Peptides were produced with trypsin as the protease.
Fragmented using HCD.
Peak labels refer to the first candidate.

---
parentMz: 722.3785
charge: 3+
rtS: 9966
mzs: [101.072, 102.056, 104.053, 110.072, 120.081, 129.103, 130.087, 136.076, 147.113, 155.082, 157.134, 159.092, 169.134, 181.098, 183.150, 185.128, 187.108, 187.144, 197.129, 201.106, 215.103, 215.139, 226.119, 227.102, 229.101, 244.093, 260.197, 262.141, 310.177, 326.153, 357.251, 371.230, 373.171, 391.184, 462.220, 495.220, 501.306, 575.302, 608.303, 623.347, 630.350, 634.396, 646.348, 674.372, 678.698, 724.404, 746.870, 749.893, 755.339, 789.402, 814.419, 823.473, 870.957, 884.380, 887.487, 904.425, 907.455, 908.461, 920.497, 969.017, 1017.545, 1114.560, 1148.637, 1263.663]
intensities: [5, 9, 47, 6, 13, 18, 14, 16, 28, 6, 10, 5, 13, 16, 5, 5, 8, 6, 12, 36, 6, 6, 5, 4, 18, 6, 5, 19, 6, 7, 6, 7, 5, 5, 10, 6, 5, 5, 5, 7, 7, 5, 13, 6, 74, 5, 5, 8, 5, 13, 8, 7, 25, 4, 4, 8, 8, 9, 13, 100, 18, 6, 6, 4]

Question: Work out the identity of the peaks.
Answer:
  147.113 y1
  262.141 y2
  391.184 y3
  462.220 y4
  575.302 y5
  674.372 y6
  789.402 y7
  904.425 y8
  1114.560 y10
  749.893 y13++
  814.419 y14++
  870.957 y15++
  920.497 y16++
  969.017 y17++
  646.348 y17+++
  1017.545 y18++
  678.698 y18+++
  229.101 b2
  326.153 b3
  129.103 y1-H2O
  130.087 y1-NH3
  373.171 y3-H2O
  201.106 a2
  157.134 int. LA-CO
  169.134 int. PV-CO
  185.128 int. LA
  187.108 int. DV-CO
  197.129 int. PV
  215.103 int. DV
  724.404 int. PVLEER
  102.056 imm. E
  104.053 imm. M

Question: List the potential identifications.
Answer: MPPVLEERVPIN[Deamidated]DVLAEDK (99%)